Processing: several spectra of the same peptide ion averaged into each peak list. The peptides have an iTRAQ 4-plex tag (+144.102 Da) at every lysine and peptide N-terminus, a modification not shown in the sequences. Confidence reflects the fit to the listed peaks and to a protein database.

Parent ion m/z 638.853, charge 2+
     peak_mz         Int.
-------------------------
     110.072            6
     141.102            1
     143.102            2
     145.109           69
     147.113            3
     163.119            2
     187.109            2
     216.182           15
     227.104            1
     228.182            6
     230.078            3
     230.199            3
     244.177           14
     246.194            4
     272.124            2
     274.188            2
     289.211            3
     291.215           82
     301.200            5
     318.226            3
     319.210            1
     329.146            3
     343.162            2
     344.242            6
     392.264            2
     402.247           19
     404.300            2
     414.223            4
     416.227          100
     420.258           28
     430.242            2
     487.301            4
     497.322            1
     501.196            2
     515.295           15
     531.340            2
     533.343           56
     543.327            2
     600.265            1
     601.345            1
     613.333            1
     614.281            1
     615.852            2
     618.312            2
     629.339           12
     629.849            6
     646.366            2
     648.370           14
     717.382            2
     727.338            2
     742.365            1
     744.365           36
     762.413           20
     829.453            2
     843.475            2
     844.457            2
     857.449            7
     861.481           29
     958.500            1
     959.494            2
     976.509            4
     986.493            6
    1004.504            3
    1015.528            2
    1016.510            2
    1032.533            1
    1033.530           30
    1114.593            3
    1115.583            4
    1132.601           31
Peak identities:
- 291.215: y1 +K
- 420.258: y2 +E
- 533.343: y3 +L
- 648.370: y4 +D
- 762.413: y5 +N
- 861.481: y6 +V
- 976.509: y7 +D
- 1033.530: y8 +G
- 244.177: b1 +V
- 301.200: b2 +G
- 416.227: b3 +D
- 515.295: b4 +V
- 629.339: b5 +N
- 744.365: b6 +D
- 857.449: b7 +L
- 986.493: b8 +E
- 274.188: y1-NH3
- 402.247: y2-H2O
- 843.475: y6-H2O
- 844.457: y6-NH3
- 958.500: y7-H2O
- 1015.528: y8-H2O
- 1016.510: y8-NH3
- 727.338: b6-NH3
- 216.182: a1
- 487.301: a4
- 601.345: a5
- 829.453: a7
- 629.849: parent-H2O++
- 230.078: int(ND)
- 272.124: int(GDV)
- 329.146: int(DVN)
- 343.162: int(NDL)
- 145.109: tag ion
- 959.494: y7-H2O 13C
Ranked matches:
1. VGDVNDLEK (very high)
Modifications: only the fixed ones
Share of listed intensity explained: 84%
Backbone bonds with an ion: 8 of 8
Stretches of unproven order: none

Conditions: The sample was prepared from Plasmodium falciparum. Ion dissociation was performed by HCD.